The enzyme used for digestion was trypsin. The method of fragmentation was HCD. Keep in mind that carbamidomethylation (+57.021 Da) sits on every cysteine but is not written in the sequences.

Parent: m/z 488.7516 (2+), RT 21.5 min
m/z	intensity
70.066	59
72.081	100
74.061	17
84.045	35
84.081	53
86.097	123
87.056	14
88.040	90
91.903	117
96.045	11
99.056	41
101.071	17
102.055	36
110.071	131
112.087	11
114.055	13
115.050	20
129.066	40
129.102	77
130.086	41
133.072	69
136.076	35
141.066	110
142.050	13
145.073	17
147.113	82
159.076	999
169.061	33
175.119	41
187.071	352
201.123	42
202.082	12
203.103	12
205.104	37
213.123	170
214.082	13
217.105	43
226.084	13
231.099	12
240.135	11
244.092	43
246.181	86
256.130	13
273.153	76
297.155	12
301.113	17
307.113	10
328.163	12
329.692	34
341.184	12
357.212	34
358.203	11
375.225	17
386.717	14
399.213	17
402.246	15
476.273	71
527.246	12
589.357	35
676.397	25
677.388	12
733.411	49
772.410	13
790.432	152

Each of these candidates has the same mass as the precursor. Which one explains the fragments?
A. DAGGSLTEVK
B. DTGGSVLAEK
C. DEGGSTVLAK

Pick A, DAGGSLTEVK.

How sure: almost certain, 99%
Matched peaks: imm(V) = 72.081, imm(T) = 74.061, imm(E-H2O) = 84.045, imm(K-NH3) = 84.081, imm(L/I) = 86.097, int. GG-CO = 87.056, a1 = 88.040, int. AG-CO = 101.071, imm(E) = 102.055, int. GG = 115.050, int. AG = 129.066, y1-H2O = 129.102, y1-NH3 = 130.086, y1 = 147.113, a2 = 159.076, b2-H2O = 169.061, b2 = 187.071, int. SL = 201.123, int. GGS = 202.082, int. TE-CO = 203.103, b3-H2O = 226.084, int. TE = 231.099, b3 = 244.092, y2 = 246.181, b4 = 301.113, y6-H2O++ = 329.692, y3-H2O = 357.212, y3-NH3 = 358.203, y3 = 375.225, y8-H2O++ = 386.717, y4 = 476.273, y5 = 589.357, y6 = 676.397, y7 = 733.411, y8 = 790.432